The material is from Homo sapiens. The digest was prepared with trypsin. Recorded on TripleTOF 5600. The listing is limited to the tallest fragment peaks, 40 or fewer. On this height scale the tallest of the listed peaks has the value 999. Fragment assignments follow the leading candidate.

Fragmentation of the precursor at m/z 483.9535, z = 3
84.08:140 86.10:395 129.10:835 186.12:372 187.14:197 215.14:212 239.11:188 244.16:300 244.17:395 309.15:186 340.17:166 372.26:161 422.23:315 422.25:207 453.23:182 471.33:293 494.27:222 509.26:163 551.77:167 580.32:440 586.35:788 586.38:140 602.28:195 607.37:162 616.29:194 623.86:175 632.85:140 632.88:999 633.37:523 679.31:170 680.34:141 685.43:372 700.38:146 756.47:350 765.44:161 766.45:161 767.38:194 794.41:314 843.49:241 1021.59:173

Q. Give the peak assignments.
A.
| m/z | ion |
|---|---|
| 84.08 | imm. K-NH3 |
| 86.10 | imm. L/I |
| 129.10 | y(1)-H2O+ |
| 186.12 | b(2)+ |
| 244.17 | y(2)+ |
| 372.26 | y(3)+ |
| 422.25 | y(8)++ |
| 471.33 | y(4)+ |
| 494.27 | b(5)+ |
| 580.32 | internal PPNISA |
| 586.35 | y(5)+ |
| 607.37 | b(6)+ |
| 623.86 | y(12)-H2O++ |
| 632.88 | y(12)++ |
| 685.43 | y(6)+ |
| 756.47 | y(7)+ |
| 765.44 | b(8)+ |
| 766.45 | b(8)+ 13C |
| 843.49 | y(8)+ |

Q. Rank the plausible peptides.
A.
* GKPPNISAVDVKPK 99%